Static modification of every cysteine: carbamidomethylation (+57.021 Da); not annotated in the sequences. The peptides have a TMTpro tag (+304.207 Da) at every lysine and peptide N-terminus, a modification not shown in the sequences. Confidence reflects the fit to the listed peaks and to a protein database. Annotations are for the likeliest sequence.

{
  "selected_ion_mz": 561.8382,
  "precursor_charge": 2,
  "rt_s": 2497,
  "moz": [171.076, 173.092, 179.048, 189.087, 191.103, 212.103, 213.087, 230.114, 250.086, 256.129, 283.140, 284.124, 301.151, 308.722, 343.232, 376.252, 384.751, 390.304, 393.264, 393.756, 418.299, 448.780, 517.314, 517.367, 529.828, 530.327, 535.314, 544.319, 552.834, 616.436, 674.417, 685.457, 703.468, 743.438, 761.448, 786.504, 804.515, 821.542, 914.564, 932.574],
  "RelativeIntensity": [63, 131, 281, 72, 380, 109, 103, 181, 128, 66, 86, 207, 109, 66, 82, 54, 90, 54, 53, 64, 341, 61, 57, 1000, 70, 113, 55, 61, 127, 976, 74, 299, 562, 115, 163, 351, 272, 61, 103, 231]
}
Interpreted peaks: 171.076 int. ST-H2O, 173.092 y2-H2O, 189.087 int. ST, 191.103 y2, 212.103 int. TQ-H2O, 230.114 int. TQ, 301.151 y3-H2O, 390.304 a1, 418.299 b1, 517.367 b2, 552.834 precursor-H2O^2, 616.436 b3, 685.457 b4-H2O, 703.468 b4, 786.504 b5-H2O, 804.515 b5, 914.564 b6-H2O, 932.574 b6
Top candidate: LVVSTQTA (99%)
PTMs: only the fixed ones
Molecular formula: C43[13C]7H88N10[15N]2O16
Monoisotopic mass: 1121.6617 Da
Precursor error: +0.1 ppm
Backbone bonds with an ion: 6 of 7
Protein match: Albumin (ALB, P02769)
Organism: Bos taurus
Observed mass: 1121.662 Da

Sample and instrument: Species sampled: Mus musculus. Sample conditions: extract: streptavidin-enriched biotinylated proteins; fraction: fraction 6. Cleaved with trypsin. Fragmentation method: HCD.